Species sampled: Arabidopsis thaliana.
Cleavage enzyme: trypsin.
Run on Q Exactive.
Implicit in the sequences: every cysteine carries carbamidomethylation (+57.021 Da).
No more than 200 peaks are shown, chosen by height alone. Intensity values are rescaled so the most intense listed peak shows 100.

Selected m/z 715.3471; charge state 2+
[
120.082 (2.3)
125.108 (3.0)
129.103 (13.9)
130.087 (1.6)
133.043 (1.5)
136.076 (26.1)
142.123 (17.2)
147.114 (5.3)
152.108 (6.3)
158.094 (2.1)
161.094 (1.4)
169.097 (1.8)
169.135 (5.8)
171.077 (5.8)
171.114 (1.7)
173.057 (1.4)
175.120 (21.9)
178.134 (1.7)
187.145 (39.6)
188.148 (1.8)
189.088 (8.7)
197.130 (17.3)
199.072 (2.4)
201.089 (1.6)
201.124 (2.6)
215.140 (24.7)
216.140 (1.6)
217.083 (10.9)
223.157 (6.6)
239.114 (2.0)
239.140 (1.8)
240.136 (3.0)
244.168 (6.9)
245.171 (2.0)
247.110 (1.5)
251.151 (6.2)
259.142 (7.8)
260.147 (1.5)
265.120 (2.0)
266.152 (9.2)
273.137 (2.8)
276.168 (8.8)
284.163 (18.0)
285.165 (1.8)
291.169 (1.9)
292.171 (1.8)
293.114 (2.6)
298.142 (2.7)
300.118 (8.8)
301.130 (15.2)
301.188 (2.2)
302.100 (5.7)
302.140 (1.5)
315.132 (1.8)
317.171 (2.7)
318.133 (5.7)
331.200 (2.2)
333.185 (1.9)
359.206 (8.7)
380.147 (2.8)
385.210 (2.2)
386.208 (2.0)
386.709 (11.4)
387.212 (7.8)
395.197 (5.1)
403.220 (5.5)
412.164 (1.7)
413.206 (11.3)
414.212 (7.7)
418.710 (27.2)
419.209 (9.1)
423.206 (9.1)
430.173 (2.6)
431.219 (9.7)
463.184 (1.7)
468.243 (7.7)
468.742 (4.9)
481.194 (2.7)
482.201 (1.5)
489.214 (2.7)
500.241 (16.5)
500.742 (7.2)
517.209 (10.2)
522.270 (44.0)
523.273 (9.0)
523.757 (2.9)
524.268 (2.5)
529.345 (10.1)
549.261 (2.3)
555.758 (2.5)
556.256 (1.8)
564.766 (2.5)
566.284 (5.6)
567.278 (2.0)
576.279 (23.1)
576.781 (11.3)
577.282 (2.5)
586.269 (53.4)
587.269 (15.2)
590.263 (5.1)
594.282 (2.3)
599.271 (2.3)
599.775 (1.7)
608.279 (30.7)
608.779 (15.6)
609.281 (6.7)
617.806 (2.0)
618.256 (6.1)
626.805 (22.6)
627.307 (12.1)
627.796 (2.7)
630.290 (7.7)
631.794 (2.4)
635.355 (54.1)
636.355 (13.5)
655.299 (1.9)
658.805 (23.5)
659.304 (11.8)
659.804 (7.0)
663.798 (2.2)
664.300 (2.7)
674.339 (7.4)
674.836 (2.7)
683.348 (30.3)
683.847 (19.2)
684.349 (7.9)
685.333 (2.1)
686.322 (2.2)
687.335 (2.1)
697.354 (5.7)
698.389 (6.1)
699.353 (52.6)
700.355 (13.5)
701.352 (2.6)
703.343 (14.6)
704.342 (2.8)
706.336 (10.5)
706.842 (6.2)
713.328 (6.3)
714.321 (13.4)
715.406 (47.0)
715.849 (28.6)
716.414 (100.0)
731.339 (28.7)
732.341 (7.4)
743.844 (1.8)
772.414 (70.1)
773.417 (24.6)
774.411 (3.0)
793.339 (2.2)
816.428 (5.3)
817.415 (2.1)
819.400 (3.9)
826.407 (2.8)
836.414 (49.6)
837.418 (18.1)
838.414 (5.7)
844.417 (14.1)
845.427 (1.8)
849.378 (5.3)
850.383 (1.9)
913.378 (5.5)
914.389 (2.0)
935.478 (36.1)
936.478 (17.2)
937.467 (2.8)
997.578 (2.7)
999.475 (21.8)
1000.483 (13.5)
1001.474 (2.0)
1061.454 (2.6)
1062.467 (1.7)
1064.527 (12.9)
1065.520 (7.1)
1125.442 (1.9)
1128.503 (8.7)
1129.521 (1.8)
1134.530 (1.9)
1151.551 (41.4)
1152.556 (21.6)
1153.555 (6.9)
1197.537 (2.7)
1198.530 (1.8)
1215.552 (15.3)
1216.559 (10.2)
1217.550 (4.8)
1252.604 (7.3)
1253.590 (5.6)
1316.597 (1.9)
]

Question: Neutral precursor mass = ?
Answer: Applying (m/z − 1.00728) × 2 yields 1428.680 Da.

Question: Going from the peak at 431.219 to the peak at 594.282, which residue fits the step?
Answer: The distance between the peaks is 163.063, which fits the residue mass of tyrosine (Y), 163.063.

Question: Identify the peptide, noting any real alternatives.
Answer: LTSEYHIYM[+15.9949]TR (confidence 99%)

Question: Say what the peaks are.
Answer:
136.076: imm(Y)
158.094: y1-17
161.094: internal TS-28
171.077: internal TS-18
175.120: y1
187.145: a2
188.148: a2 13C
189.088: internal TS
197.130: b2-18
199.072: internal SE-18
215.140: b2
217.083: internal SE
223.157: internal HI-28
251.151: internal HI
259.142: y2-17
260.147: y2-17 13C
265.120: internal EY-28
273.137: internal YH-28
276.168: y2
284.163: b3-18
285.165: b3-18 13C
293.114: internal EY
300.118: internal TSE-18
301.130: internal YH
318.133: internal TSE
359.206: y3-64
380.147: internal SEY
386.709: y6-64^2
387.212: y6-64^2 13C
403.220: a4
412.164: internal EYH-18
413.206: b4-18
418.710: y6^2
419.209: y6^2 13C
423.206: y3
430.173: internal EYH
431.219: b4
468.243: y7-64^2
468.742: y7-64^2 13C
481.194: internal TSEY
482.201: internal TSEY 13C
500.241: y7^2
500.742: y7^2 13C
517.209: internal SEYH
522.270: y4-64
523.273: y4-64 13C
555.758: y8-18^2
556.256: y8-18^2 13C
564.766: y8^2
566.284: a5
576.279: y9-64^2
576.781: y9-64^2 13C
577.282: internal YHIY
586.269: y4
587.269: y4 13C
594.282: b5
599.271: y9-18^2
599.775: y9-18^2 13C
608.279: y9^2
608.779: y9^2 13C
609.281: y9^2 13C2
626.805: y10-64^2
627.307: y10-64^2 13C
635.355: y5-64
636.355: y5-64 13C
658.805: y10^2
659.304: y10^2 13C
659.804: y10^2 13C2
683.348: parent-64^2
683.847: parent-64^2 13C
684.349: parent-64^2 13C2
699.353: y5
700.355: y5 13C
701.352: y5 13C2
703.343: a6
704.342: a6 13C
706.336: parent-18^2
706.842: parent-18^2 13C
713.328: b6-18
731.339: b6
732.341: b6 13C
772.414: y6-64
773.417: y6-64 13C
816.428: a7
826.407: b7-18
836.414: y6
837.418: y6 13C
838.414: y6 13C2
844.417: b7
845.427: b7 13C
935.478: y7-64
936.478: y7-64 13C
999.475: y7
1000.483: y7 13C
1064.527: y8-64
1151.551: y9-64
1152.556: y9-64 13C
1153.555: y9-64 13C2
1197.537: y9-18
1198.530: y9-18 13C
1215.552: y9
1216.559: y9 13C
1252.604: y10-64
1316.597: y10

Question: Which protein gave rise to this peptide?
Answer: Aspartate aminotransferase, mitochondrial (ASP1, P46643), residues 392 to 402 (other genes whose proteins hold it: 3).

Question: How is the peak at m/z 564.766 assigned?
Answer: m/z 564.766 is y8^2: the last 8 residues (EYHIYMTR), charge 2+.

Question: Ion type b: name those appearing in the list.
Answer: b2, b4, b5, b6 and b7.

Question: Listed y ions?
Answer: y1, y2, y3, y4, y5, y6, y7, y8, y9 and y10.